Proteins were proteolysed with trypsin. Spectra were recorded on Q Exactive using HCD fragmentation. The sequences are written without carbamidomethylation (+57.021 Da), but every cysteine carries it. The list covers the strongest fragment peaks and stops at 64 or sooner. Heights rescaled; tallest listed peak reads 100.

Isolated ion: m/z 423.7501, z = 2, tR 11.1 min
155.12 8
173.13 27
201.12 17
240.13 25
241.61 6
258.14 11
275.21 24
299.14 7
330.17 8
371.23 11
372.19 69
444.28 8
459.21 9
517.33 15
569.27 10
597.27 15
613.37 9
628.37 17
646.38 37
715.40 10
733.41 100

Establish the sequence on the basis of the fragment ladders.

With m/z 423.7501 and charge 2+, the precursor has a neutral mass of 845.486 Da.

y-ion series, C-terminus onward, starting at 19.018 (water plus a proton):
y2 275.21: +256.19 = tentatively K + K
y4 517.33: +242.12 = a mass that would fit E + L/I, or K + N, or N + Q
y5 646.38: +129.05 = E
y6 733.41: +87.03 = S
Interval from the last y ion to the full peptide (MH+): 113.08 = L/I

The b-ion series, read from the N-terminus, with a start of 1.007 (one proton):
b2 201.12: +200.11 = a mass that would fit L/I + S, or T + V
b3 330.17: +129.05 = E
b4 459.21: +129.04 = E
(MH+ - H2O) less the final b ion: 369.27 = a gap, left open

From b 459.21, y 275.21 and the neutral mass: 113.08 = L/I

What the steps support is LSEEL{256.19}; they leave the rest open. L is written for L/I.

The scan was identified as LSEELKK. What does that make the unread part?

KK accounts for the 256.19 gap (calc. 256.190).
Its calculated mass is 845.486 Da, and the precursor gives 845.486.

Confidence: firm, 98%
Marked peaks: 173.13 a(2), 201.12 b(2), 275.21 y(2), 330.17 b(3), 459.21 b(4), 517.33 y(4), 628.37 y(5)-H2O, 646.38 y(5), 715.40 y(6)-H2O, 733.41 y(6)